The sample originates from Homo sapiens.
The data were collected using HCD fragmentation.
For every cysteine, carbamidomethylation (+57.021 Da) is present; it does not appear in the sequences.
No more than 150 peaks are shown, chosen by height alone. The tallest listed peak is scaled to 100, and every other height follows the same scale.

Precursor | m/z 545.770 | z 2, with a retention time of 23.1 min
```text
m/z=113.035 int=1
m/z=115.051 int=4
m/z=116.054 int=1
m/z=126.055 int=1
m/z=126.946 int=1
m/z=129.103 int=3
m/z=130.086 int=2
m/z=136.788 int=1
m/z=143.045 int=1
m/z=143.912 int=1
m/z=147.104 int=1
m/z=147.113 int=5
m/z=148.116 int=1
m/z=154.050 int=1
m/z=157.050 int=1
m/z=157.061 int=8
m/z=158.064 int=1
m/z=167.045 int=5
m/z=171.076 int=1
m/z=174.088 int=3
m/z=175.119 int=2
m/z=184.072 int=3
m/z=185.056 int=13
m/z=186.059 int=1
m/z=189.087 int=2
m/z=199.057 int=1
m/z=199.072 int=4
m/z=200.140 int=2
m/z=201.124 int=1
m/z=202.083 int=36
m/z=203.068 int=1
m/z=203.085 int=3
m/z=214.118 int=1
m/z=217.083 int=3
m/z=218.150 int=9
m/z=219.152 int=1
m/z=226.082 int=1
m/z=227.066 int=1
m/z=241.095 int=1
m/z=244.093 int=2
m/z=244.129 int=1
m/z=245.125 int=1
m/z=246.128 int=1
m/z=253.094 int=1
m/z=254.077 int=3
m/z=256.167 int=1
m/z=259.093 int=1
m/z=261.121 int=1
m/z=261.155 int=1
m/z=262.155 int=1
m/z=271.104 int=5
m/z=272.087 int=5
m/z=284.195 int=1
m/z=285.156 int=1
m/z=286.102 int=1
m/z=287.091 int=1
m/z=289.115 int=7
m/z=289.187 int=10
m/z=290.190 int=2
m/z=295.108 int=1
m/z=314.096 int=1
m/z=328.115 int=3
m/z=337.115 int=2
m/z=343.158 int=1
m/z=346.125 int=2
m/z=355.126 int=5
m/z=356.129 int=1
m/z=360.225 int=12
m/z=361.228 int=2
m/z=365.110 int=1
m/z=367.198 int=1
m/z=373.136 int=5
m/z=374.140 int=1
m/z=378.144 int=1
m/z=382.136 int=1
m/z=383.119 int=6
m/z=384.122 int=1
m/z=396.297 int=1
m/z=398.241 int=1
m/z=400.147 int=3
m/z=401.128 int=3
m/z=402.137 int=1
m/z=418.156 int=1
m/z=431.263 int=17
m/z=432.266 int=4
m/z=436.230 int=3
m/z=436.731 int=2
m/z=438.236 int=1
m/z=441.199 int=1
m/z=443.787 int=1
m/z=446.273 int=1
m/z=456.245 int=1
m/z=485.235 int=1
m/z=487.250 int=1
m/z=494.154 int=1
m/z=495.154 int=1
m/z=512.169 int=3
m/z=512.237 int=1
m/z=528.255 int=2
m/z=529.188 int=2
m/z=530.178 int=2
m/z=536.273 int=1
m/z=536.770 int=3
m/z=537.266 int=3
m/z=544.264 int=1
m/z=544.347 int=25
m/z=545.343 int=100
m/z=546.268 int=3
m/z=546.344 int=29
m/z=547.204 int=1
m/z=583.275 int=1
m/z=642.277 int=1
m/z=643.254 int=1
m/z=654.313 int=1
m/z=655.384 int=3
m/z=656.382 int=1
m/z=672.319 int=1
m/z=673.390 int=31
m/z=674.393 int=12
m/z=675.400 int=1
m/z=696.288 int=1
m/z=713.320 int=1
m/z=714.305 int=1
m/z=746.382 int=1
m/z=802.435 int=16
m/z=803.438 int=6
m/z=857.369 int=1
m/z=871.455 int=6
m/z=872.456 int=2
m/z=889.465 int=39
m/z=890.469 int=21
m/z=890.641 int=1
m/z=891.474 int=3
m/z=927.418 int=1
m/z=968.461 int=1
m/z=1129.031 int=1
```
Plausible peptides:
#1 SNSEELAAAAK | probable
Elemental formula: C44H75N13O19
Matched intensity: 57%
Cleavages seen: 8 of 10
Protein's organism: Homo sapiens
Precursor neutral mass: 1089.525 Da
Identified fragments:
147.113 → y1 +K
218.150 → y2 +A
289.187 → y3 +A
360.225 → y4 +A
431.263 → y5 +A
673.390 → y7 +EL
802.435 → y8 +E
889.465 → y9 +S
202.083 → b2 +SN
289.115 → b3 +S
418.156 → b4 +E
129.103 → y1-H2O
130.086 → y1-NH3
200.140 → y2-H2O
201.124 → y2-NH3
655.384 → y7-H2O
871.455 → y9-H2O
436.230 → y9-H2O^2
184.072 → b2-H2O
185.056 → b2-NH3
271.104 → b3-H2O
272.087 → b3-NH3
400.147 → b4-H2O
401.128 → b4-NH3
529.188 → b5-H2O
530.178 → b5-NH3
642.277 → b6-H2O
643.254 → b6-NH3
174.088 → a2
261.121 → a3
536.770 → prec-H2O^2
189.087 → int SE-CO
199.072 → int SE-H2O
214.118 → int AAA
217.083 → int SE
256.167 → int LAA
259.093 → int EE
285.156 → int AAAA
328.115 → int SEE-H2O
346.125 → int SEE
148.116 → y1 13C
186.059 → b2-NH3 13C
203.085 → b2 13C
219.152 → y2 13C
290.190 → y3 13C
361.228 → y4 13C
432.266 → y5 13C
436.731 → y9-H2O^2 13C
656.382 → y7-H2O 13C
674.393 → y7 13C
675.400 → y7 13C2
803.438 → y8 13C
872.456 → y9-H2O 13C
890.469 → y9 13C
891.474 → y9 13C2